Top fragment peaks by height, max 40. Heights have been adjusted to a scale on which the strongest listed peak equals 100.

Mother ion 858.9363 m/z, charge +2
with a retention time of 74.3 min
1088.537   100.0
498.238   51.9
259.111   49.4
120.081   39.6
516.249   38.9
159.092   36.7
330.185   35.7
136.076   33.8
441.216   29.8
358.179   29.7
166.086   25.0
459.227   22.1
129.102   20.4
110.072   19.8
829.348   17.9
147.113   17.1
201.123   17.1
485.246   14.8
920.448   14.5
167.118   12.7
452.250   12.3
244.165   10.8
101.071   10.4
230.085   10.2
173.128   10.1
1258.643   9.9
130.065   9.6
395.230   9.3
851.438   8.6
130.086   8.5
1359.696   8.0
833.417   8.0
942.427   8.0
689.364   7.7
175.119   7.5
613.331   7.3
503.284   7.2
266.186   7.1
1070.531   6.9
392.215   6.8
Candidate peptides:
* [Formyl]-VMVTGLPASGSWQDLK (confidence 90%)
Chemical formula: C76H121N19O24S; Theoretical neutral mass: 1715.8553 Da; Intensity explained: 67%; From protein: LD40489p (SF2, Q9V3W7)
Ion assignments:
immonium Q	101.07
y(1)-H2O	129.10
y(1)-NH3	130.09
y(1)	147.11
immonium W	159.09
internal VT-CO	173.13
internal VT	201.12
b(2)	259.11
a(3)	330.19
b(3)	358.18
b(4)-H2O	441.22
b(4)	459.23
b(5)-H2O	498.24
y(4)	503.28
b(5)	516.25
y(5)	689.36
y(7)	833.42
y(8)	920.45
y(10)-H2O	1070.53
y(10)	1088.54
y(12)	1258.64
y(13)	1359.70

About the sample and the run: Sample origin: Drosophila melanogaster. Proteins were digested with trypsin. Fragmentation was carried out by HCD, with Q Exactive as the instrument.